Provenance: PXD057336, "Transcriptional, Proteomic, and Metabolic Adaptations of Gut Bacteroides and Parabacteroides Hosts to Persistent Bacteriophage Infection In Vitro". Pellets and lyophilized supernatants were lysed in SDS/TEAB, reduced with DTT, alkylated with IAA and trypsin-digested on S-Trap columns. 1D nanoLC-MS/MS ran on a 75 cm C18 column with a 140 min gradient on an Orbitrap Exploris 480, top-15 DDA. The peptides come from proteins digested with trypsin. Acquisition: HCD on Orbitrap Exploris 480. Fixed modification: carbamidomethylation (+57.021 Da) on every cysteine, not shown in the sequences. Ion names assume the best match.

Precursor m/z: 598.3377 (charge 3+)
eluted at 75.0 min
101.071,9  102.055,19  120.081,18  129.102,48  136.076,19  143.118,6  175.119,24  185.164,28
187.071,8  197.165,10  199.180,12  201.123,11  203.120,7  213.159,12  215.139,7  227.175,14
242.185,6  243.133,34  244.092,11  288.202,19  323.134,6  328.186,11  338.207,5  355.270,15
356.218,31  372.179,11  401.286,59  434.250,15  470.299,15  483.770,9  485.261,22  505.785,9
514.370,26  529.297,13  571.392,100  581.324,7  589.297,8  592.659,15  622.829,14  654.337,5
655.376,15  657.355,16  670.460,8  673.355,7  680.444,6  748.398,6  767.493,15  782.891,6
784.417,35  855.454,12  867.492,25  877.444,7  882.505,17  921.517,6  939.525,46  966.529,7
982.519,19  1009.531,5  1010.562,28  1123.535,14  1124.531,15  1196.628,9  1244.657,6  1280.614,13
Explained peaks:
y1 +R	175.119
y2 +L	288.202
y3 +L	401.286
y4 +L	514.370
y5 +G	571.392
y6 +V	670.460
b2 +KL	242.185
b3 +L	355.270
b4 +D	470.299
b6 +QG	655.376
b7 +E	784.417
b8 +A	855.454
b11 +GD[-18.0106]N	1123.535
y9-NH3	921.517
b5-NH3	581.324
p-NH3^3	592.659
imm(Q)	101.071
imm(E)	102.055
b11+i	1124.531
Peptide call: KLLDQGEAGD[-18.0106]NVGLLLR, 80%